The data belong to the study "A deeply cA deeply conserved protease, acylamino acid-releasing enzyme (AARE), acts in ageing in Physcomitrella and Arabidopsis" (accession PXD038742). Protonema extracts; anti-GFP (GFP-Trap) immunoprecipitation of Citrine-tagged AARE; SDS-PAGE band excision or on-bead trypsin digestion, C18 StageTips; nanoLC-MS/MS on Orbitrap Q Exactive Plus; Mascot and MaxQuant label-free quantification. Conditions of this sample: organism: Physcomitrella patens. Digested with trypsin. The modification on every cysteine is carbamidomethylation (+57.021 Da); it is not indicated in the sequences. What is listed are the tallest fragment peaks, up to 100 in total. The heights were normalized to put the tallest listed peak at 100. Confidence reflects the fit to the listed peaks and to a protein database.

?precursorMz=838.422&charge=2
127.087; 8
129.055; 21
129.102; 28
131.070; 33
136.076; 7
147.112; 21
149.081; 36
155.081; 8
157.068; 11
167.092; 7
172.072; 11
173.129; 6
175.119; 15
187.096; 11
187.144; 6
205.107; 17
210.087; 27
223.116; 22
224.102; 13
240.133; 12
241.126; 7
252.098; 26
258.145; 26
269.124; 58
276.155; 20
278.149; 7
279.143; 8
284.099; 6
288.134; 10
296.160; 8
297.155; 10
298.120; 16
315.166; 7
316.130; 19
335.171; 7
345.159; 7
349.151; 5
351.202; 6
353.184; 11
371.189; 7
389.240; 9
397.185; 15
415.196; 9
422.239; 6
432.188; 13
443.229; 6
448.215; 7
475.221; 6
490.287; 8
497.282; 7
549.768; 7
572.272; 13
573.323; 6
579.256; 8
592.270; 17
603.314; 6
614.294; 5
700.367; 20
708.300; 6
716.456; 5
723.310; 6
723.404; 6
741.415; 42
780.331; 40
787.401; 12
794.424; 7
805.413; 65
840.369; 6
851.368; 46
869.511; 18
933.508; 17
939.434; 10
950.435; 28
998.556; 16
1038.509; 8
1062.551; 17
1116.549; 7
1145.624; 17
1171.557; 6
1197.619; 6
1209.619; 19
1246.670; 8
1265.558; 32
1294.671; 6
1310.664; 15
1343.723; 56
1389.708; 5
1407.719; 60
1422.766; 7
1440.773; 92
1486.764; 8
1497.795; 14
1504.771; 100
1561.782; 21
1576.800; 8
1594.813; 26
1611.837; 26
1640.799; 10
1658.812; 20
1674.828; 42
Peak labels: 147.11 is y1, 276.16 is y2, 389.24 is y3, 490.29 is y4, 805.41 is y7, 933.51 is y8, 1062.55 is y9, 1209.62 is y10, 1310.66 is y11, 1407.72 is y12, 1504.77 is y13, 1561.78 is y14, 172.07 is b2, 269.12 is b3, 614.29 is b6, 129.10 is y1-H2O, 258.15 is y2-H2O, 573.32 is y5-CH4SO, 741.42 is y7-CH4SO, 787.40 is y7-H2O, 869.51 is y8-CH4SO, 998.56 is y9-CH4SO, 1145.62 is y10-CH4SO, 1246.67 is y11-CH4SO, 1343.72 is y12-CH4SO, 1389.71 is y12-H2O, 1440.77 is y13-CH4SO, 1486.76 is y13-H2O, 1497.80 is y14-CH4SO, 252.10 is b3-NH3, 349.15 is b4-NH3, 278.15 is internal-PPT-H2O, 296.16 is internal-PPT, 316.13 is internal-PAM[Oxidation], 353.18 is internal-GPPT, 443.23 is internal-PPTF, 475.22 is internal-PTFE, 572.27 is internal-PPTFE, 603.31 is internal-PTFEK, 700.37 is internal-PPTFEK
Top hit: NGPPTFEKPAM[Oxidation]TIEK
Conf.: firm, 99%
Mods: oxidation on M11
Chemical formula: C74H118N18O24S
Monoisotopic mass: 1674.8287 Da
Matched intensity: 53%
Bond coverage: 12 of 14
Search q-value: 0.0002